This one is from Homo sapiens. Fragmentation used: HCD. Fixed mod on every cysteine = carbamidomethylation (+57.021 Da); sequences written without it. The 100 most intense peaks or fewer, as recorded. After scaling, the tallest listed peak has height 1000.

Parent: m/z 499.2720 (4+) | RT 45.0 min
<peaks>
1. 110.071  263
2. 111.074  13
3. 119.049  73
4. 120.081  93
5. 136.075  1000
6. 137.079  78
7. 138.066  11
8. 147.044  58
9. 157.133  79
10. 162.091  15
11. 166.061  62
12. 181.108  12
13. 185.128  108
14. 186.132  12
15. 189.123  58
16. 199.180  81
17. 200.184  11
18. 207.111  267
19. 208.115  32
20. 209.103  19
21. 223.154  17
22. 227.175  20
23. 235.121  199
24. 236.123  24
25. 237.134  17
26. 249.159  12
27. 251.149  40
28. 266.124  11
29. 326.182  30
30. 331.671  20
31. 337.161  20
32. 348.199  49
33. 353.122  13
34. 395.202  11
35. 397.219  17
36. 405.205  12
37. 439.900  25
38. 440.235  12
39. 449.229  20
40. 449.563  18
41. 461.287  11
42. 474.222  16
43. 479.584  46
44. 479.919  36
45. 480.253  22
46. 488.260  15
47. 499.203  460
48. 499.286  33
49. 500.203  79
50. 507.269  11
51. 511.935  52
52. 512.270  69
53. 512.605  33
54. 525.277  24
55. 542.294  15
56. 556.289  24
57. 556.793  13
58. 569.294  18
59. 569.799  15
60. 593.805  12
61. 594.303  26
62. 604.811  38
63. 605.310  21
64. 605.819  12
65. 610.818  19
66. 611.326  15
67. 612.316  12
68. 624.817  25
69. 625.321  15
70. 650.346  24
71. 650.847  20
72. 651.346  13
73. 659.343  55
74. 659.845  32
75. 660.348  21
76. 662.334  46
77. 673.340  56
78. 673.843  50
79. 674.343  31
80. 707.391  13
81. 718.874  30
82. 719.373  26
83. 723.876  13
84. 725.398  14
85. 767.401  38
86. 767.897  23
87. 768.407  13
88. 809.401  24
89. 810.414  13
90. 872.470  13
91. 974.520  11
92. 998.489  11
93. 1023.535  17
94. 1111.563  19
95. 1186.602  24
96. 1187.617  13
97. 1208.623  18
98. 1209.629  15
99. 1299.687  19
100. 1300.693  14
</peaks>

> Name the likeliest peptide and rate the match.
YALLPHLYTLFHQAHVA, probability 99%

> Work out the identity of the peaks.
imm. H 110.071, imm. H isotope 111.074, imm. F 120.081, imm. Y 136.075, imm. Y isotope 137.079, int(AL-CO) 157.133, int(AH-CO) 181.108, int(AL) 185.128, int(AL) isotope 186.132, y2 189.123, int(LL-CO) 199.180, int(LL-CO) isotope 200.184, a2 207.111, a2 isotope 208.115, int(AH) 209.103, int(HL-CO) 223.154, int(LL) 227.175, int(PH) 235.121, int(PH) isotope 236.123, int(HV) 237.134, int(HL) 251.149, int(HQ) 266.124, y3 326.182, y6 2+ 331.671, int(HQA) 337.161, b6 2+ 348.199, y4 397.219, y7 2+ 405.205, int(LLPH) 461.287, int(HQAH) 474.222, y12 3+ 479.584, y12 3+ isotope 479.919, y12 3+ 2nd isotope 480.253, y13 3+ 511.935, y9 2+ 512.270, y5 525.277, y10 2+ 593.805, int(PHLYT) 612.316, y11 2+ 650.346, y11 2+ isotope 650.847, y11 2+ 2nd isotope 651.346, y6 662.334, y12 2+ 718.874, y12 2+ isotope 719.373, int(PHLYTL) 725.398, y13 2+ 767.401, y13 2+ isotope 767.897, y7 809.401, y9 1023.535, y10 1186.602, y11 1299.687, y11 isotope 1300.693